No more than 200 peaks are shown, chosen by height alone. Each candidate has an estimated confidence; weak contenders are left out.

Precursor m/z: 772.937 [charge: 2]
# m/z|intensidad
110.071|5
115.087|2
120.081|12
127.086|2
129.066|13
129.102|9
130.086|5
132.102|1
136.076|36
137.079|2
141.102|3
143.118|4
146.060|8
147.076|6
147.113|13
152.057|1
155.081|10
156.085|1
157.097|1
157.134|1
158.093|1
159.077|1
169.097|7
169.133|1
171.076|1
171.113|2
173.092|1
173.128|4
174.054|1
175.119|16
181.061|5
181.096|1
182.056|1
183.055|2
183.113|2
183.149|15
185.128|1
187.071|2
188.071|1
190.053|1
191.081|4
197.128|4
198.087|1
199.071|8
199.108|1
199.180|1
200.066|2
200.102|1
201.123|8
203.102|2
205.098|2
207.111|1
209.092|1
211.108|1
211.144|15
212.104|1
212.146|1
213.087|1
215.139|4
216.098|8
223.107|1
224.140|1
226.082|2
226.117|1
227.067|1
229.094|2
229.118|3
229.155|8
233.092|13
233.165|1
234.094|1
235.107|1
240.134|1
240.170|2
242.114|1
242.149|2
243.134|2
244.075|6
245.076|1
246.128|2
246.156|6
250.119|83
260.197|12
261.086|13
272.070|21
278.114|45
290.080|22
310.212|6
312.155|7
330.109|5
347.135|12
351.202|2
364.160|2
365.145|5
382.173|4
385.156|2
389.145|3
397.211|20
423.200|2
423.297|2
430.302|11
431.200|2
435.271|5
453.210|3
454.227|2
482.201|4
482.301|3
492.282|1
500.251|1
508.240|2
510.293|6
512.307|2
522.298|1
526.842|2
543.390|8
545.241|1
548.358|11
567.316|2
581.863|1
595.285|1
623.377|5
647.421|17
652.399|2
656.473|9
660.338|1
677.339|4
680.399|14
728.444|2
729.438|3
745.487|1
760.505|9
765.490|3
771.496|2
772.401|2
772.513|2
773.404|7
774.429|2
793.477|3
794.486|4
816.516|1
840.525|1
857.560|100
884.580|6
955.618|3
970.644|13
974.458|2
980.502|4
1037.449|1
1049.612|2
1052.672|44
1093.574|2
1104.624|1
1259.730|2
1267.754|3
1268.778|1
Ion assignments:
a2 250.119
b2 278.114
y10 1052.672
immonium Y 136.076
int PAID 397.211
y1 147.113
b2-NH3 261.086
b3-H2O 347.135
y2 260.197
y4 430.302
y6 656.473
y1-H2O 129.102
y5 543.390
int PAIDL 510.293
y8 884.580
b3 365.145
y1-NH3 130.086
int PAIDLL 623.377
y9 955.618
y12 1267.754
immonium Y isotope 137.079
y10²⁺ 526.842
y11-H2O²⁺ 581.863
Top candidate: NYSQPAIDLLGILK
Match confidence: very strong, 99%
Elemental formula: C71H117N17O21 | Calculated mass: 1543.8610 Da | Intensity explained: 38% | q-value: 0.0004 | Measured neutral mass: 1543.859 Da | Order taken from the database: N1-Y2, I7-D8, G11-I12

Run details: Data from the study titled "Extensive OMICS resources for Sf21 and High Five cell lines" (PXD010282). Species listed for the study: Spodoptera frugiperda and Trichoplusia ni. Recorded for this sample: strain: Sf21; material: cells; extract: tryptic peptides, high pH reversed-phase prefractionated; method: MaxQuant Andromeda peak list, HCD FTMS. The digest was prepared with trypsin. Note that fragments of known charge are reported as if singly charged.